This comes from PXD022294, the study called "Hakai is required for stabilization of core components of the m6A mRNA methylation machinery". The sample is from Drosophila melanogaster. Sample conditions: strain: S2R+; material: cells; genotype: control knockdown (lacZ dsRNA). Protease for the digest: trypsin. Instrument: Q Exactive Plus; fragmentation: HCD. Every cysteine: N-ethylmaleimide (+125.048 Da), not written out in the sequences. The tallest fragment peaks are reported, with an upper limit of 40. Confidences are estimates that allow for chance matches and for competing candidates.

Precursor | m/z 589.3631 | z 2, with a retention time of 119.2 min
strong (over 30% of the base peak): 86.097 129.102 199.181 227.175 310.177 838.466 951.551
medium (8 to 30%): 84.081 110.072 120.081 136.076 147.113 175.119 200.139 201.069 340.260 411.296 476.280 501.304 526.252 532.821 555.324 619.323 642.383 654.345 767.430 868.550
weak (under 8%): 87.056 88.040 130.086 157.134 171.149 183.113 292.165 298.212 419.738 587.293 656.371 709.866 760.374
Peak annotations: immonium L/I at 86.097 | a2+ at 199.181 | y2+ at 310.177 | b2+ at 227.175 | y8+ at 951.551 | y7+ at 838.466 | y1-H2O+ at 129.102 | immonium Y at 136.076 | y8++ at 476.280 | b8+ at 868.550 | y1+ at 147.113 | y6+ at 767.430 | immonium K-NH3 at 84.081 | b3+ at 340.260 | y9++ at 532.821 | b4+ at 411.296 | y5+ at 654.345 | y4+ at 526.252 | y7++ at 419.738 | internal LLA at 298.212 | y1-NH3+ at 130.086 | immonium D at 88.040 | y2-H2O+ at 292.165
Interpretation: LLLALKTDYK
Conf.: firm
Calculated monoisotopic mass: 1176.7118 Da; Precursor error: -0.1 ppm; Explained intensity: 78%; Backbone bonds with an ion: 8 of 9; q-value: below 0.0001; Precursor neutral mass: 1176.712 Da; Order taken from the database: T7-D8